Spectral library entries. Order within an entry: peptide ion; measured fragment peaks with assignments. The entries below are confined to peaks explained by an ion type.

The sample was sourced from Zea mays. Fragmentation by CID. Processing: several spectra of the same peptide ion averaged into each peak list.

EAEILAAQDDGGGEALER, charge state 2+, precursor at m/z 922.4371
330.124 49 b3
415.213 16 a4
443.206 66 b4
488.274 21 y4
528.294 22 a5
538.278 29 b5-H2O
556.288 84 b5
599.331 17 a6
609.317 28 b6-H2O
627.325 100 b6
674.336 20 y6
680.349 16 b7-H2O
698.360 70 b7
701.322 24 y14 2+
731.357 17 y7
757.865 18 y15 2+
758.366 19 y15 2+ isotope
788.379 30 y8
822.386 17 y16 2+
826.417 30 b8
903.403 31 y9
913.416 21 parent-H2O 2+
913.920 29 parent-H2O 2+ isotope
1018.430 66 y10
1146.486 66 y11
1217.523 73 y12
1288.559 61 y13
1401.640 18 y14
1402.643 21 y14 isotope
Estimated confidence: 0.99

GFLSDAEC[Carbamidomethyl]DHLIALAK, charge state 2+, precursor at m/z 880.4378
218.144 18 y2
331.232 21 y3
402.264 48 y4
411.297 15 internal LIAL
502.215 27 b5-H2O
515.347 54 y5
520.233 28 b5
620.812 18 y11 2+
623.269 17 b11 2+
628.427 38 y6
720.306 29 b7
721.840 100 y13 2+
765.499 11 y7
778.376 27 y14 2+
778.880 47 y14 2+ isotope
807.377 13 b15 2+
851.920 14 y15 2+
871.424 39 parent-H2O 2+
1040.546 45 y9
1132.417 14 b10
1169.573 21 y10
1170.593 24 y10 isotope
1240.631 22 y11
1241.617 12 y11 isotope
1358.607 24 b12
1442.691 24 y13
Estimated confidence: 0.99

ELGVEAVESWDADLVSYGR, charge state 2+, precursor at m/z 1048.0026
482.229 100 y4
510.247 30 b5-H2O
528.262 29 b5
581.292 49 y5
599.295 57 b6
680.354 25 b7-H2O
694.379 23 y6
698.365 85 b7
827.400 43 b8
880.447 32 y8
881.439 27 y8 isotope
914.434 18 b9
995.467 45 y9
1038.983 32 parent-H2O 2+
1039.493 48 parent-H2O 2+ isotope
1039.982 34 parent-H2O 2+ 2nd isotope
1181.543 35 y10
1268.575 48 y11
1397.618 25 y12
Estimated confidence: 0.99